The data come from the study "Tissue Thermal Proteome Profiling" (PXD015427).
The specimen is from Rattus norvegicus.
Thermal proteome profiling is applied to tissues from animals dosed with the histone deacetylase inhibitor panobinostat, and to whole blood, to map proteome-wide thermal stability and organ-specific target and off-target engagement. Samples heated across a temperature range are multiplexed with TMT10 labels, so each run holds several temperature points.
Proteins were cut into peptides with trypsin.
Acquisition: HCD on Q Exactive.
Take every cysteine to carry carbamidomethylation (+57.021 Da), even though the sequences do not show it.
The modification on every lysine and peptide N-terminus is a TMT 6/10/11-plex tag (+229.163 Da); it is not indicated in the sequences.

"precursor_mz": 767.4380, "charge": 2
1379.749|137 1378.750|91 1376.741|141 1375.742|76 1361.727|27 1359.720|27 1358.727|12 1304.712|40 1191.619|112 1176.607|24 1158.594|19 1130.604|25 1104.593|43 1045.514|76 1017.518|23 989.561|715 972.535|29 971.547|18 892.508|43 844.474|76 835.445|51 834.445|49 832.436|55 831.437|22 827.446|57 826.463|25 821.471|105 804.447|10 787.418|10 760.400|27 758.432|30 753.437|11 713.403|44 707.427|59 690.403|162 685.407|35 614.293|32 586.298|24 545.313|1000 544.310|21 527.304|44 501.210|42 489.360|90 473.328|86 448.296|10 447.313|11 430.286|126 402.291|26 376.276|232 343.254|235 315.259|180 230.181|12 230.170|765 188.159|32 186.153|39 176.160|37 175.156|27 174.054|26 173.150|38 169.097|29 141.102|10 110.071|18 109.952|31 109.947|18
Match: LSDPANW(diox)LK (confidence 0.90)
Mods: dioxidation on W7 | Error: +0.7 ppm | Bonds covered: 8 of 8 | From protein: Cadherin-2 (Cdh2, Q9Z1Y3) | Position in protein: 537-545 | Species: Rattus norvegicus
Peak identities: internal PA-CO = 141.10 | internal PA = 169.10 | cleaved tag = 230.17 | a1 = 315.26 | b1 = 343.25 | y1 = 376.28 | a2 = 402.29 | b2 = 430.29 | y2 = 489.36 | internal PANW(diox) = 501.21 | b3-H2O = 527.30 | b3 = 545.31 | internal PANW(diox)L = 614.29 | a5 = 685.41 | y3-NH3 = 690.40 | y3 = 707.43 | b5 = 713.40 | parent-H2O++ = 758.43 | y4-NH3 = 804.45 | y4 = 821.47 | b6 = 827.45 | y5 = 892.51 | y6-NH3 = 972.54 | y6 = 989.56 | a7 = 1017.52 | b7 = 1045.51 | y7 = 1104.59 | a8 = 1130.60 | b8 = 1158.59 | y8 = 1191.62